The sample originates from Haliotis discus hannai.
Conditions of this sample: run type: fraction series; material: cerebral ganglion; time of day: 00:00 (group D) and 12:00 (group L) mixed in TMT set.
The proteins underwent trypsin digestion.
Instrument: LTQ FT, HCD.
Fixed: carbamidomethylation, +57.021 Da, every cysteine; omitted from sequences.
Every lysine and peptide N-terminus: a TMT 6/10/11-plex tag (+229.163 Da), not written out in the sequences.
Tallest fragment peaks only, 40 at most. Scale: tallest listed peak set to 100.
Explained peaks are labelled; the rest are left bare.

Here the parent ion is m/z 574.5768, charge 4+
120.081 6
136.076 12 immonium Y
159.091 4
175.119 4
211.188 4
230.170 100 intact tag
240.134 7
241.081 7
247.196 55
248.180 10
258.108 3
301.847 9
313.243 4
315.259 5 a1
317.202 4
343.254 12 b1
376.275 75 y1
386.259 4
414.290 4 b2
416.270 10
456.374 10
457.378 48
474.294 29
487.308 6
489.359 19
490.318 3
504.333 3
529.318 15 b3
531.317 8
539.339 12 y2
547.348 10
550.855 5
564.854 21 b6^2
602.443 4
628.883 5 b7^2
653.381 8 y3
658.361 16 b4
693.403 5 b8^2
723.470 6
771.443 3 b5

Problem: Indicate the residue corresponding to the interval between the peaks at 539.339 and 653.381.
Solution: The observed gap, 114.042, agrees with the residue mass of asparagine (N), 114.043.

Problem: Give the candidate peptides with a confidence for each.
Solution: LADELKQEQENYK - 99%

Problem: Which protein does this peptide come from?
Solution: Paramyosin (A0A286QYA2), residues 688 to 700.

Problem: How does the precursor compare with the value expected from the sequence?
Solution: Computed m/z 574.5754, giving +2.4 ppm error.

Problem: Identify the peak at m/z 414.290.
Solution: The ion b2 accounts for m/z 414.290: the first 2 residues (LA), charge 1+.

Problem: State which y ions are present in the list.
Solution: y1, y2 and y3.